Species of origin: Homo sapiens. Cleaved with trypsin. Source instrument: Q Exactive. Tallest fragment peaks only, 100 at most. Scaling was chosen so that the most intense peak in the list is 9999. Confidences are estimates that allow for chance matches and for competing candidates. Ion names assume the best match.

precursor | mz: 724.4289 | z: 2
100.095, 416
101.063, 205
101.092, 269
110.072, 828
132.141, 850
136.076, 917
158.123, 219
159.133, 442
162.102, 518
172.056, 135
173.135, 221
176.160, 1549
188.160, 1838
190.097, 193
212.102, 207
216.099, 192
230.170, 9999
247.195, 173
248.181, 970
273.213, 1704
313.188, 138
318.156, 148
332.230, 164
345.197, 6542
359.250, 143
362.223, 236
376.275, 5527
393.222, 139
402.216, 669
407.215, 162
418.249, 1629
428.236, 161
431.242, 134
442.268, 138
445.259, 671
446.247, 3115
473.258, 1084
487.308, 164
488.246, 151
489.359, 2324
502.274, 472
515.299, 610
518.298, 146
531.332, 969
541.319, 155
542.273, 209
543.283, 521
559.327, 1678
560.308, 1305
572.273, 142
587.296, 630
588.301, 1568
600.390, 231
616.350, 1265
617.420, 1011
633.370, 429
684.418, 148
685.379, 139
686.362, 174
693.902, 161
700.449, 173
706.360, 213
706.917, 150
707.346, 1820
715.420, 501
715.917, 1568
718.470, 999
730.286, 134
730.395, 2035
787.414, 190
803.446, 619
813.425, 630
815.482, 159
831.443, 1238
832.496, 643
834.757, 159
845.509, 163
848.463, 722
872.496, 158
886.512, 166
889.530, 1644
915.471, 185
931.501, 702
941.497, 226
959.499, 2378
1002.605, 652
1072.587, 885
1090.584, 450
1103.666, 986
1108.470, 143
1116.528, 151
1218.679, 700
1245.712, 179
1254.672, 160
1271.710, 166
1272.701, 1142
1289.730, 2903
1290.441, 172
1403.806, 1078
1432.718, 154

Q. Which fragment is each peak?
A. y1+ +K[+229.1629] = 376.275 | y2+ +I = 489.359 | y3+ +Q = 617.420 | y4+ +T = 718.470 | y5+ +N = 832.496 | y6+ +G = 889.530 | y7+ +L = 1002.605 | y8+ +T = 1103.666 | b1+ +[+229.1629]-D = 345.197 | b2+ +T = 446.247 | b3+ +L = 559.327 | b4+ +G = 616.350 | b5+ +N = 730.395 | b6+ +T = 831.443 | b7+ +Q = 959.499 | b8+ +I = 1072.587 | y1-NH3+ = 359.250 | y3-NH3+ = 600.390 | y4-H2O+ = 700.449 | y5-NH3+ = 815.482 | y6-NH3+ = 872.496 | b2-H2O+ = 428.236 | b3-H2O+ = 541.319 | b6-H2O+ = 813.425 | b7-H2O+ = 941.497 | a2+ = 418.249 | a3+ = 531.332 | a6+ = 803.446 | a7+ = 931.501 | parent-H2O++ = 715.420 | parent-NH3++ = 715.917 | int(NT) = 216.099 | whole tag = 230.170

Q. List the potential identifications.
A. [+229.1629]-DTLGNTQIK[+229.1629], 0.99

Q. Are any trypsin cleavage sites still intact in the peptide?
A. No, none.

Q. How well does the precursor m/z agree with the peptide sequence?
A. The m/z calculates to 724.4297, so the error is -1.1 ppm.